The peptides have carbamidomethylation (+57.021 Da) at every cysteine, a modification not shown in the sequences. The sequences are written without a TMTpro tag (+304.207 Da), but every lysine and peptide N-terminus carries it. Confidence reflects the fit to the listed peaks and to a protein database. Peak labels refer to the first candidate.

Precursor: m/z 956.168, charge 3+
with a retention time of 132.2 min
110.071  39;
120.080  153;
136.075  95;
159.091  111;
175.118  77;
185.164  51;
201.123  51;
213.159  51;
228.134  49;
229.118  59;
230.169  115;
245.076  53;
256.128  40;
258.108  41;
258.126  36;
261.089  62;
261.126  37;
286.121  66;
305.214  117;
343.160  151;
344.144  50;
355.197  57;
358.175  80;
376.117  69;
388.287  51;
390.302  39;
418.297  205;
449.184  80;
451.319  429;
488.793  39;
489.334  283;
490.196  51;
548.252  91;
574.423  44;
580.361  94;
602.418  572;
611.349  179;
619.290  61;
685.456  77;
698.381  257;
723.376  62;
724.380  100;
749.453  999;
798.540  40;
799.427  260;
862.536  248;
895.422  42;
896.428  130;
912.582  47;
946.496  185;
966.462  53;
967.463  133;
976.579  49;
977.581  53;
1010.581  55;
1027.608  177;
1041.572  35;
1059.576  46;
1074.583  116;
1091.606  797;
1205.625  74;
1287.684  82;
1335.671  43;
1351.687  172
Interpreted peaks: Imm-F = 120.08, LV-CO internal = 185.16, VE-CO internal = 201.12, LV internal = 213.16, LN internal = 228.13, VE internal = 229.12, ED internal = 245.08, ME internal = 261.09, LM[+15.9949] internal = 261.13, whole tag = 305.21, LND internal = 343.16, VED internal = 344.14, DME internal = 376.12, a1 = 390.30, b1 = 418.30, y1 = 451.32, b2 = 489.33, M[+15.9949]LND internal = 490.20, a3 = 574.42, b3 = 602.42, y2 = 611.35, b4-CH4SO = 685.46, y3 = 698.38, b4 = 749.45, b5-CH4SO = 798.54, y4 = 799.43, b5 = 862.54, b6-CH4SO = 912.58, y5 = 946.50, b6 = 976.58, b6 iso1 = 977.58, b7-CH4SO = 1027.61, y6-H2O = 1041.57, y6 = 1059.58, b7-NH3 = 1074.58, b7 = 1091.61, b8-NH3 = 1205.63, b9-CH4SO = 1287.68, b9 = 1351.69
First choice: LALM[+15.9949]LNDMELVEDIFTSCK
Estimated probability: 0.99
Modifications: oxidation on M4 | Formula: C113[13C]14H210N24[15N]4O39S3 | Explained intensity: 78% | Cleavages seen: 14 of 18 | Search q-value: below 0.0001 | From protein: 26S proteasome non-ATPase regulatory subunit 2 (Psmd2, Q8VDM4) | Location: 268-286 | Organism: Mus musculus | Residues the ladder does not order: M8-E9, L10-D13

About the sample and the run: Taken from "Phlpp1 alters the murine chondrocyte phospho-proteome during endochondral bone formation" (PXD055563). Species: Mus musculus. enzyme=trypsin. What were the spectra measured on? Orbitrap Fusion Lumos.